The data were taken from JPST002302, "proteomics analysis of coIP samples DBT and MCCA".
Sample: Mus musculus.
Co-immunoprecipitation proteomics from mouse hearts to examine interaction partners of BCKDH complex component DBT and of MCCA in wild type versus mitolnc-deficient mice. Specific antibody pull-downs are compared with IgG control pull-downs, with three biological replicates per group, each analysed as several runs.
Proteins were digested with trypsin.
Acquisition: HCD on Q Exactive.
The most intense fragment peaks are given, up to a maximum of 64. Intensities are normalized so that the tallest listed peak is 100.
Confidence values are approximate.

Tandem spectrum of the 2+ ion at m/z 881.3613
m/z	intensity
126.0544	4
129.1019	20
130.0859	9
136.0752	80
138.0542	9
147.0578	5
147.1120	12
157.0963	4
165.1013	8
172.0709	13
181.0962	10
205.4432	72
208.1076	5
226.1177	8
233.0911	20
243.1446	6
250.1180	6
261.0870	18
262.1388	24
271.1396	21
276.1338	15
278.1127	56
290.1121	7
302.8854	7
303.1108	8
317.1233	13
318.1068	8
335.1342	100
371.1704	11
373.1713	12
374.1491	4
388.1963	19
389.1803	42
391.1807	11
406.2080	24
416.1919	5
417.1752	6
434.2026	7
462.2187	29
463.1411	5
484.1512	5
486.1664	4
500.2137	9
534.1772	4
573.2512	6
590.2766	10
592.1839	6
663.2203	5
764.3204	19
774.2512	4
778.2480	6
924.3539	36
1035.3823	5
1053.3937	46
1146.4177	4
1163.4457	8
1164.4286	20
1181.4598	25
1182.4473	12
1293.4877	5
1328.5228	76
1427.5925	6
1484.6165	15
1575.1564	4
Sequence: YNGVFQEC[Carbamidomethyl]C[Propionamide]QAEDK [0.90]
Calculated monoisotopic mass: 1760.7134 Da
Precursor mass error: -3.0 ppm
Explained intensity: 73%
Bonds covered: 12 of 13
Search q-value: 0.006
From protein: Albumin (ALB, P02769)
Taxon: Bos taurus
Measured neutral mass: 1760.708 Da
Interpreted peaks: y1-H2O (129.1019) | y1-NH3 (130.0859) | imm(Y) (136.0752) | y1 (147.1120) | int(GV) (157.0963) | int(NG) (172.0709) | a2 (250.1180) | b2-NH3 (261.0870) | y2 (262.1388) | int(NGV) (271.1396) | int(FQ) (276.1338) | b2 (278.1127) | int(C[Propionamide]Q) (303.1108) | b3-H2O (317.1233) | b3-NH3 (318.1068) | b3 (335.1342) | y3-H2O (373.1713) | int(C[Propionamide]QA) (374.1491) | y3 (391.1807) | a4 (406.2080) | b4-H2O (416.1919) | b4-NH3 (417.1752) | b4 (434.2026) | y4 (462.2187) | int(C[Carbamidomethyl]C[Propionamide]Q) (463.1411) | int(C[Carbamidomethyl]C[Propionamide]QA) (534.1772) | y5-NH3 (573.2512) | y5 (590.2766) | int(QEC[Carbamidomethyl]C[Propionamide]) (592.1839) | y6 (764.3204) | y7 (924.3539) | y8-H2O (1035.3823) | y8 (1053.3937) | y9-H2O (1163.4457) | y9-NH3 (1164.4286) | y9 (1181.4598) | y10 (1328.5228) | y11 (1427.5925) | y12 (1484.6165)